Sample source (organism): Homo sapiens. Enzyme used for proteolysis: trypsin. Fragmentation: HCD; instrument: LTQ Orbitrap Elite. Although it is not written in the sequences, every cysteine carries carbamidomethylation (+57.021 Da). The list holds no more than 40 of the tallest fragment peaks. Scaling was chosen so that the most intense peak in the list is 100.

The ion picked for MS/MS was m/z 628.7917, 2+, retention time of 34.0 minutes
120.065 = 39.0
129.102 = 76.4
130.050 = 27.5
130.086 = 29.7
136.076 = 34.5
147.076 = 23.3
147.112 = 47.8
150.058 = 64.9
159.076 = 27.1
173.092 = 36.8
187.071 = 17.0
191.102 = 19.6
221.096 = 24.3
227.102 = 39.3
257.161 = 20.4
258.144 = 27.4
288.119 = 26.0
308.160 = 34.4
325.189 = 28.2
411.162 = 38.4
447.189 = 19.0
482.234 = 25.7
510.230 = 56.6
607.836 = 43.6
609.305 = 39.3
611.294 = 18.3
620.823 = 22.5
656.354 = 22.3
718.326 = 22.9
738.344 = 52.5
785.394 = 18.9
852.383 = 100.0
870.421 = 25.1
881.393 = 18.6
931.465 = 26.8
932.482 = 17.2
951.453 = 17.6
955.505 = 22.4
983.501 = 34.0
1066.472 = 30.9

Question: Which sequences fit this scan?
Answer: {"DGTHVVENVDAT": "99%"}

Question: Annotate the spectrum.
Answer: 120.07: y1 | 173.09: y2-H2O | 191.10: y2 | 288.12: y3-H2O | 411.16: b4 | 482.23: a5 | 510.23: b5 | 609.31: b6 | 738.34: b7 | 852.38: b8 | 951.45: b9 | 1066.47: b10

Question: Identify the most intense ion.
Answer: Ion b8 is the peak at m/z 852.383: the first 8 residues (DGTHVVEN), charge 1+.

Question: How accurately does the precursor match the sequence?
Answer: +0.6 ppm, based on a calculated m/z of 628.7913.

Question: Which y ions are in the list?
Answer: y1 and y2.